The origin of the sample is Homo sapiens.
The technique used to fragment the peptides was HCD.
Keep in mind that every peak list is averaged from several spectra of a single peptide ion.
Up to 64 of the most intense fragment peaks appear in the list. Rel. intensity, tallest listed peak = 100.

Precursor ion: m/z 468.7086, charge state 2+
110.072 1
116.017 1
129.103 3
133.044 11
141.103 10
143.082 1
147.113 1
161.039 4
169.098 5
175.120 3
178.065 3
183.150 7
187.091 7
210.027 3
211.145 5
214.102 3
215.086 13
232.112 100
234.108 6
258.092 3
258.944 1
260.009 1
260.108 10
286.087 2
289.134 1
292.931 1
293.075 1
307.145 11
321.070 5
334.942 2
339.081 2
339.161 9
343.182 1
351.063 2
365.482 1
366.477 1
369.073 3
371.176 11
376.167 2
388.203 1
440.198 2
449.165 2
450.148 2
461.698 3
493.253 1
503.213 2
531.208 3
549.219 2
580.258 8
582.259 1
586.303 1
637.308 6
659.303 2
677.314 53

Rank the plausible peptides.
C[Carbamidomethyl]VPIC[Carbamidomethyl]C[Carbamidomethyl]K - 0.99

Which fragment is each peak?
y1-H2O = 129.103, a1 = 133.044, y1 = 147.113, internal PI-CO = 183.150, internal PI = 211.145, a2 = 232.112, b2 = 260.108, y2-H2O = 289.134, internal C[Carbamidomethyl]C[Carbamidomethyl]-CO = 293.075, y2 = 307.145, internal C[Carbamidomethyl]C[Carbamidomethyl] = 321.070, y5²⁺ = 339.161, internal PIC[Carbamidomethyl] = 371.176, y3-H2O = 449.165, y3-NH3 = 450.148, internal PIC[Carbamidomethyl]C[Carbamidomethyl] = 531.208, y4 = 580.258, y5 = 677.314

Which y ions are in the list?
y1, y2, y4 and y5.

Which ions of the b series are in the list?
b2.

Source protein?
Keratin-associated protein 10-8 (KRTAP10-8, P60410), residues 166 to 172; the same sequence is also encoded elsewhere (other genes: 2).